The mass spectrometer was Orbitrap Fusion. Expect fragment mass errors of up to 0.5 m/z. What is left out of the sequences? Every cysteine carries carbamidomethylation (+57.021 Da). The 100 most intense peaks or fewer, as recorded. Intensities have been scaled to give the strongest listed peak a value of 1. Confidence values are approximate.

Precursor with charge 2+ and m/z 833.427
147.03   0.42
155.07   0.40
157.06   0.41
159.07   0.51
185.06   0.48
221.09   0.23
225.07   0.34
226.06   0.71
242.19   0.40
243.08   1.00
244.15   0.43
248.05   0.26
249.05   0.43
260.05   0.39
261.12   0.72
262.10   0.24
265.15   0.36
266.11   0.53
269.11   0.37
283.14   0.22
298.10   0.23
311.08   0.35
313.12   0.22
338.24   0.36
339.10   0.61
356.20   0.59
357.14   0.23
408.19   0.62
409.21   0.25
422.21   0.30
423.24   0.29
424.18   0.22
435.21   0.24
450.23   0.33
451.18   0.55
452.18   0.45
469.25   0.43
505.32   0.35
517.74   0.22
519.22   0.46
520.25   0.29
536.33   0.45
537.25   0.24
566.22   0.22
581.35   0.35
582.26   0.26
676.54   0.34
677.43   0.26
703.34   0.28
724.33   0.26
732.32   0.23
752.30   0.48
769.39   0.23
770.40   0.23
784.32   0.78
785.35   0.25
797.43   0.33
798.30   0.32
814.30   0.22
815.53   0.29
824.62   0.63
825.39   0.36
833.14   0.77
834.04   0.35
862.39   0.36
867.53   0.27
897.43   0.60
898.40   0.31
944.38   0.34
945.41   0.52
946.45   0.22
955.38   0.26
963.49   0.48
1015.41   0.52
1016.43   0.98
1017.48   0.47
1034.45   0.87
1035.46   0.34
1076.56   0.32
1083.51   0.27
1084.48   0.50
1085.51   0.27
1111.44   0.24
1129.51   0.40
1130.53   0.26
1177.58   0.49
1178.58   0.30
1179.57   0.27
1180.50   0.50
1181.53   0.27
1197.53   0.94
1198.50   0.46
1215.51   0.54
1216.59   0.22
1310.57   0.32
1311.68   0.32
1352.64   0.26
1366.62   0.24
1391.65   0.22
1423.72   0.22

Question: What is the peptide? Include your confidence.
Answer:
* QNILYHLGEEWQK(+8) - confident, 99%

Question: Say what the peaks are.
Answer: {"155.07": "y1 +K(+8)", "283.14": "y2 +Q", "784.32": "y6", "897.43": "y7 +L", "1034.45": "y8 +H", "517.74": "y8++", "1197.53": "y9 +Y", "1310.57": "y10 +L", "1423.72": "y11 +I", "243.08": "b2 +QN", "356.20": "b3 +I", "769.39": "b6 +LYH", "265.15": "y2-H2O", "703.34": "y11-H2O++", "225.07": "b2-H2O", "226.06": "b2-NH3", "339.10": "b3-NH3", "1366.62": "b11-NH3", "451.18": "y3-H2O or b4-H2O", "469.25": "y3 or b4", "824.62": "precursor-H2O++", "159.07": "imm(W)", "785.35": "y6 M+1", "898.40": "y7 M+1", "1035.46": "y8 M+1", "1198.50": "y9 M+1", "1311.68": "y10 M+1"}

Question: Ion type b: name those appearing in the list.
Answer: b2, b3 and b6.

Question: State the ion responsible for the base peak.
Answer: The ion b2 gives the peak at m/z 243.08; it corresponds to the first 2 residues (QN), charge 1+.